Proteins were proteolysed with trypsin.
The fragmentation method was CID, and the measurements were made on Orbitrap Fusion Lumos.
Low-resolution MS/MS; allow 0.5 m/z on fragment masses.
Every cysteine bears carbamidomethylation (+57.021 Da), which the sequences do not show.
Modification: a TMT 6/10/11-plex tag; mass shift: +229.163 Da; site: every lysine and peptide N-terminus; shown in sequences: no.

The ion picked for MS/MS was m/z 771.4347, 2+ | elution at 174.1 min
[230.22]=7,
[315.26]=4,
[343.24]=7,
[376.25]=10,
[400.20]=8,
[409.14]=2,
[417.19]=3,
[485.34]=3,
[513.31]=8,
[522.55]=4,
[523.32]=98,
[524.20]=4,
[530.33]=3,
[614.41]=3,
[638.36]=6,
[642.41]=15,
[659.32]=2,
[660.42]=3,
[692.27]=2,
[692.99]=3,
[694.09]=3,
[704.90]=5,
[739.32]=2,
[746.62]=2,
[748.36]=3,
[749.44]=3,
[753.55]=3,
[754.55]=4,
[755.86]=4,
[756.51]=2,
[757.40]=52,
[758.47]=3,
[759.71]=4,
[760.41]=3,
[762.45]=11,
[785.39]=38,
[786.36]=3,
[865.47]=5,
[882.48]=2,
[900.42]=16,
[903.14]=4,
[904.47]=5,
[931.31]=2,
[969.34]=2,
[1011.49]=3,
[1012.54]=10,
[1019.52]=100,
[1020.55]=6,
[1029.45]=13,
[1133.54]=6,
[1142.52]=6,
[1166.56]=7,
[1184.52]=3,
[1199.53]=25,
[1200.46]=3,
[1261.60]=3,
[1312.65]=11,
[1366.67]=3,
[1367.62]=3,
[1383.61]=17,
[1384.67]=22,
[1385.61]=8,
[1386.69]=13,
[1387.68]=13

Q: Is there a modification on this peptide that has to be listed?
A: The answer is no.

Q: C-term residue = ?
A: K (lysine).

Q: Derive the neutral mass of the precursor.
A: Neutral mass: 1540.855 Da; formula: (m/z − 1.00728) × 2.

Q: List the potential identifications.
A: LGLEDFDFK (confidence 99%)

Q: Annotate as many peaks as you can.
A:
315.26 → a1
343.24 → b1
376.25 → y1
400.20 → b2
485.34 → a3
513.31 → b3
523.32 → y2
524.20 → y2 iso1
614.41 → a4
638.36 → y3
642.41 → b4
739.32 → b5-H2O
757.40 → b5
758.47 → b5 iso1
762.45 → p-H2O^2+
785.39 → y4
786.36 → y4 iso1
882.48 → y5-H2O
900.42 → y5
904.47 → b6
1011.49 → y6-H2O
1012.54 → y6-NH3
1019.52 → b7
1020.55 → b7 iso1
1029.45 → y6
1142.52 → y7
1166.56 → b8
1199.53 → y8
1200.46 → y8 iso1

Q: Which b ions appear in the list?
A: b1, b2, b3, b4, b5, b6, b7 and b8.